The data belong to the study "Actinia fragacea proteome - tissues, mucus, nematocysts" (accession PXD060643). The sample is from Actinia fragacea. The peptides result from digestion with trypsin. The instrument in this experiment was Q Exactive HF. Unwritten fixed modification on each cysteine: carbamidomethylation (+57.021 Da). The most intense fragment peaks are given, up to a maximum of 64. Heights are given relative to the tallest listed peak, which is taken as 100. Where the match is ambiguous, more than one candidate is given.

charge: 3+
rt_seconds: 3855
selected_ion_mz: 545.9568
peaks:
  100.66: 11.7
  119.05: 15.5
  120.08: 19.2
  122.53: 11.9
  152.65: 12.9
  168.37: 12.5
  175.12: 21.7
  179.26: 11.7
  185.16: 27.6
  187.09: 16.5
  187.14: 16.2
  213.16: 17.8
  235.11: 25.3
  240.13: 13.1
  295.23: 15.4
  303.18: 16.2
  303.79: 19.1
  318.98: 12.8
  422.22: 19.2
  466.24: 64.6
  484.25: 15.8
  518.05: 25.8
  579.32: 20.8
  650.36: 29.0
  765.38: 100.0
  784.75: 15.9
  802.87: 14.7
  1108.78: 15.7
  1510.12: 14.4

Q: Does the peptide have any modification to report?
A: Nope.

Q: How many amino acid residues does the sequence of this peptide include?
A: It has 14 residues.

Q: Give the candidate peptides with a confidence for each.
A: VLTLCNAVDAIYQR
Match probability: 0.99

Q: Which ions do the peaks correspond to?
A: {"175.12": "y1", "185.16": "a2", "213.16": "b2", "303.18": "y2", "466.24": "y3", "579.32": "y4", "650.36": "y5", "765.38": "y6"}

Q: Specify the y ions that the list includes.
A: y1, y2, y3, y4, y5 and y6.

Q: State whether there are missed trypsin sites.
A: No, none.

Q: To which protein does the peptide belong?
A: Disintegrin and metalloproteinase domain-containing protein 12-like (LOC116286608, A0A6P8H0X6, Actinia tenebrosa), residues 128 to 141 (other genes whose proteins hold it: 1).